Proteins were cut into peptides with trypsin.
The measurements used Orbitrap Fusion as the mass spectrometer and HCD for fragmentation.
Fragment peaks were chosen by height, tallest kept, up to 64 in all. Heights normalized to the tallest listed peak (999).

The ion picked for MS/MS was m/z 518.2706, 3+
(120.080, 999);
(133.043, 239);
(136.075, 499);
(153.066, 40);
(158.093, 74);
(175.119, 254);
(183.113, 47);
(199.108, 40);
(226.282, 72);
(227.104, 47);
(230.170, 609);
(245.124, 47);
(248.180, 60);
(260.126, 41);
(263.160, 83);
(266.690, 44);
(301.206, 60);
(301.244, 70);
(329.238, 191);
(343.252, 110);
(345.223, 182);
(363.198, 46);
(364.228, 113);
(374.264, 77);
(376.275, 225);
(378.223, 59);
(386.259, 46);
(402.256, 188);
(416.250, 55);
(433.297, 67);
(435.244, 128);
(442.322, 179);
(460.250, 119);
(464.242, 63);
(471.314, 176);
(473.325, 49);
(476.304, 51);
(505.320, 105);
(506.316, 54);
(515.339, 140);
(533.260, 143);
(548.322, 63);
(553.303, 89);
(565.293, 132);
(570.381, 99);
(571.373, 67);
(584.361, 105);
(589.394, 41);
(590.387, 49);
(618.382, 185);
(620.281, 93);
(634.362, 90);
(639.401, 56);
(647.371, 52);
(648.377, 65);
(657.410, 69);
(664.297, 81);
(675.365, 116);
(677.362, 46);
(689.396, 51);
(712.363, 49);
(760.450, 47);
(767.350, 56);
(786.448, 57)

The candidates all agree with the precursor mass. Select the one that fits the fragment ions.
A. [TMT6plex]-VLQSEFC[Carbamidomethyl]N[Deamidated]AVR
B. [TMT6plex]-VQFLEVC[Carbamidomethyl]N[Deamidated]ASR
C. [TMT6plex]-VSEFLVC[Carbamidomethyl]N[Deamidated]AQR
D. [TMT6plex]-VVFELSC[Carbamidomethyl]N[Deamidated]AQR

Result: A, [TMT6plex]-VLQSEFC[Carbamidomethyl]N[Deamidated]AVR. b and y ions matched: 10 for A, 2 for B, 3 for C and 3 for D.

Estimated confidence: very high
Assigned peaks: imm. F = 120.08, imm. C(cam) = 133.04, y1-NH3 = 158.09, y1 = 175.12, whole tag = 230.17, a1 = 301.24, b1 = 329.24, y3 = 345.22, b2 = 442.32, y4 = 460.25, b3 = 570.38, y5 = 620.28, b4-H2O = 639.40, b4 = 657.41, y6 = 767.35, b5 = 786.45